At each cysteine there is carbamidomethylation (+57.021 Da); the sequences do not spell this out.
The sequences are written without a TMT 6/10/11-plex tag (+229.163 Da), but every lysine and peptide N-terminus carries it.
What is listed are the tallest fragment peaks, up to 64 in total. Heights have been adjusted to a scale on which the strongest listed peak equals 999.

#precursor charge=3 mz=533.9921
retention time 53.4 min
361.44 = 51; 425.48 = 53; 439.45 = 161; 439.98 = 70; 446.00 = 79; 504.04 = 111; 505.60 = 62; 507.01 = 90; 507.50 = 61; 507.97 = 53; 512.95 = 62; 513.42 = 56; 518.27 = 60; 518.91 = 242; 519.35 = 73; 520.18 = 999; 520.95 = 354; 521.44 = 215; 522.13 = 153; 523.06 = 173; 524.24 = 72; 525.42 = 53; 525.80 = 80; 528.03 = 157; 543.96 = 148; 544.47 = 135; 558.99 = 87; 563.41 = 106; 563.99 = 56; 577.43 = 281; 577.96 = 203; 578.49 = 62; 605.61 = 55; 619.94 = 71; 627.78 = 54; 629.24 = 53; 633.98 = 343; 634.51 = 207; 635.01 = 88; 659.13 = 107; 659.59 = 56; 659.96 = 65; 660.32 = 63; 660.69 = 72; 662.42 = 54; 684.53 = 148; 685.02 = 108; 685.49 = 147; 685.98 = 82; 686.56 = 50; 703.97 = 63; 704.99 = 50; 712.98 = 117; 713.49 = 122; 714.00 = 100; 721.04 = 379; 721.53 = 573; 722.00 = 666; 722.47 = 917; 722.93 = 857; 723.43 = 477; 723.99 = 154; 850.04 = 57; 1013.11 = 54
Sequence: KYQYLLTGR
Posterior probability: 0.99
Close rivals: none close
Modified residues: only the fixed ones
Formula: C69[13C]8H124N16[15N]2O18
Theoretical neutral mass: 1598.9550 Da
Error: -0.3 ppm
Backbone bonds with an ion: 6 of 8
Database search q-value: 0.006
From protein: Metalloproteinase inhibitor 3 (TIMP3, P35625)
Location: 99-107
Protein's organism: Homo sapiens
Specificity: one end was not made by the enzyme
Order taken from the database: Y2-Y4
What each peak is: [(507.50, "y8++"), (521.44, "b4++"), (528.03, "precursor-H2O+++"), (577.96, "b5++"), (634.51, "b6++"), (685.02, "b7++"), (713.49, "b8++"), (722.47, "y6 or a2")]

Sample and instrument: The sample material stems from Homo sapiens. Lens capsule and aqueous humor from cataract surgery patients with exfoliation syndrome or exfoliation glaucoma were compared with cataract controls using TMT proteomics. The aim was to define the composition of exfoliation material and find biomarkers. Cleaved with trypsin. Spectra were acquired by CID fragmentation; the instrument was Orbitrap Fusion. The fragment scans are low resolution (about ±0.5 m/z).